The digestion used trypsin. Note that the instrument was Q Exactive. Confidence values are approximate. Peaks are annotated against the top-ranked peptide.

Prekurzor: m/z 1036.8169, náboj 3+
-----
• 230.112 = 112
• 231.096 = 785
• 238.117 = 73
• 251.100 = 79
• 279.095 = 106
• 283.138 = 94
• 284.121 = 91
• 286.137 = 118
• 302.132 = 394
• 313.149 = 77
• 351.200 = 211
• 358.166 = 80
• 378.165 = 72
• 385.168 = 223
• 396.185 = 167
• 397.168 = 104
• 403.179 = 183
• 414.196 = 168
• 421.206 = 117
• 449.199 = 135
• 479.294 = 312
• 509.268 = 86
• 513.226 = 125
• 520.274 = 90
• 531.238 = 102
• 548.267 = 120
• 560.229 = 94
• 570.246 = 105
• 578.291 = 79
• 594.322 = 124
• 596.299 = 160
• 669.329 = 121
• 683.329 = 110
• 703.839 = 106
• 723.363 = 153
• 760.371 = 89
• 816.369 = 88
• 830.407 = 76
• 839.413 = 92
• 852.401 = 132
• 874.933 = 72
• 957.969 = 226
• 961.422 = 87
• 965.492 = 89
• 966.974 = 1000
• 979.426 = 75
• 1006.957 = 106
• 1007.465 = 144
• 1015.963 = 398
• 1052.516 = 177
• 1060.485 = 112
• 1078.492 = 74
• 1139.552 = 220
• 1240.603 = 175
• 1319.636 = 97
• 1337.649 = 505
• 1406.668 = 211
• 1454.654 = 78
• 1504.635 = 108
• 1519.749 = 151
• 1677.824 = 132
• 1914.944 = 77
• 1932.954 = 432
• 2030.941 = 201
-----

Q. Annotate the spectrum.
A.
966.974  y19-H3PO4²⁺
231.096  b2
1337.649  y12
1932.954  y19-H3PO4
1015.963  y19²⁺
302.132  b3
479.294  y4
385.168  b4-H2O
1139.552  y10
351.200  y3
1406.668  y13-H3PO4
403.179  b4
1052.516  y9
1240.603  y11
414.196  QGLD internal
723.363  y6
1519.749  y14-H3PO4
1007.465  y19-H2O²⁺ isotope
449.199  GLDY internal
1677.824  y16-H3PO4
852.401  y7
513.226  b5-H2O
594.322  y5
669.329  y12²⁺
286.137  GLD internal
1060.485  b10-H2O
230.112  TQ internal
683.329  b7-H2O
1504.635  y13
279.095  DY internal
1006.957  y19-H2O²⁺
703.839  y13-H3PO4²⁺
570.246  b6-H2O
531.238  b5
1319.636  y12-H2O
839.413  y16-H3PO4²⁺
284.121  b3-H2O
965.492  y8
760.371  y14-H3PO4²⁺
816.369  b8
961.422  b9-H2O
251.100  DY-CO internal
313.149  PSAG internal
979.426  b9
1078.492  b10
378.165  DYV internal
874.933  y17-H3PO4²⁺

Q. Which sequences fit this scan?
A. TEATQGLDYVPSAGTIS(+79.97)PTSSLEEDKGFK, probability 99%

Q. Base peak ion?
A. The signal at m/z 966.974 is annotated y19-H3PO4²⁺: the last 19 residues (PSAGTISPTSSLEEDKGFK), charge 2+ after loss of phosphoric acid.

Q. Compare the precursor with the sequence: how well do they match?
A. Against the calculated m/z of 1036.8147, the error is +2.1 ppm.

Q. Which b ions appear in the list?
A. b2, b3, b4, b5, b8, b9 and b10.